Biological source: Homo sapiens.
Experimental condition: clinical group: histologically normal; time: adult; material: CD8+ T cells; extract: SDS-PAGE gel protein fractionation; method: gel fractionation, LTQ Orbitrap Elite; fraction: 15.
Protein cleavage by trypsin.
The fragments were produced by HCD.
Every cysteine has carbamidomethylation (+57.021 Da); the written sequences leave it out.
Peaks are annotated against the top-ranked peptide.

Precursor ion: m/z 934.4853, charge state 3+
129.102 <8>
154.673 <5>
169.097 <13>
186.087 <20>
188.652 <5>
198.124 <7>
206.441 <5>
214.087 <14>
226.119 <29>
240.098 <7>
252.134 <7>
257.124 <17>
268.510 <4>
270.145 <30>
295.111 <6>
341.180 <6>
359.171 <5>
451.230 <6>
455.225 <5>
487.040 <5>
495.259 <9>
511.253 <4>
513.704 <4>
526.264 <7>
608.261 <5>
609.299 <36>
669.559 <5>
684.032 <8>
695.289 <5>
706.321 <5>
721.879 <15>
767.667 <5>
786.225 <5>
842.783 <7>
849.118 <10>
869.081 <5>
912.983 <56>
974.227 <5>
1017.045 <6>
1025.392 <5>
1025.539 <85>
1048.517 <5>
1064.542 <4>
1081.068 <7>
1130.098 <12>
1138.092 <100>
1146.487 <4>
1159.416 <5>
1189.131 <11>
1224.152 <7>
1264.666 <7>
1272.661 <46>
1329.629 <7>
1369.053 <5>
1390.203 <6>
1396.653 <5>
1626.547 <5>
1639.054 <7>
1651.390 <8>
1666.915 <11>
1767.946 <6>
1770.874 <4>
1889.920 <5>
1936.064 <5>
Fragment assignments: {"int AP": 169.097, "b2+": 186.087, "int PQ-CO": 198.124, "int PQ": 226.119, "b3-NH3+": 240.098, "int PAT-H2O": 252.134, "b3+": 257.124, "int PAT": 270.145, "int APAT": 341.180, "int PQPQ": 451.230, "int PATPQ": 495.259, "b6+": 526.264, "y5+": 609.299, "y6-H2O+": 706.321, "y13++": 721.879, "y17++": 912.983, "y19++": 1025.539, "y21++": 1138.092, "y24++": 1272.661}
Proposed sequence: NAAPATPQPQPATIPASLPRPDSPYSR via the M+1 peak - 90%
Mods: none
Elemental formula: C123H194N36O39
Theoretical neutral mass: 2799.4304 Da
Matched intensity: 64%
Bond coverage: 7 of 26
Protein match: Docking protein 2 (DOK2, O60496)
Location: 247-273